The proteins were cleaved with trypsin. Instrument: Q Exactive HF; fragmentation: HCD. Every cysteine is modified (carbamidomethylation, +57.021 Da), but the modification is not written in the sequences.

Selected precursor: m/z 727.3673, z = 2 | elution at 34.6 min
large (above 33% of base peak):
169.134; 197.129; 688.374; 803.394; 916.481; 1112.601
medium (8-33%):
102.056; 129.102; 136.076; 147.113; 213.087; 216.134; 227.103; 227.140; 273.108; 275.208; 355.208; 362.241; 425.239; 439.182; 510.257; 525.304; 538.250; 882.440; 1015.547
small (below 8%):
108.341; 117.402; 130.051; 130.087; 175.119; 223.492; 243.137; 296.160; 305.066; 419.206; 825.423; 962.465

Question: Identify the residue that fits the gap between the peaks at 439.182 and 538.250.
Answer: The spacing of 99.068 matches valine (V), whose residue mass is 99.068.

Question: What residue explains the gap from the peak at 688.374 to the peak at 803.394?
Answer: The gap amounts to 115.020; the matching residue is aspartate (D) at residue mass 115.027.

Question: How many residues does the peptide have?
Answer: Number of residues: 12.

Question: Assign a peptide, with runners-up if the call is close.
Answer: [Gln->pyro-Glu]-QTEPVIDYYSKK
P(correct): 0.99
Not ruled out: none in contention

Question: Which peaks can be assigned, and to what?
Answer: y1 147.113, y2 275.208, y3 362.241, y4 525.304, y5 688.374, y6 803.394, y7 916.481, y8 1015.547, y9 1112.601, b2 213.087, b4 439.182, b5 538.250, y1-18 129.102, y1-17 130.087, a5 510.257, internal PV-28 169.134, internal PV 197.129, internal SK 216.134, internal EP 227.103, internal PVID 425.239, imm(E) 102.056, imm(Y) 136.076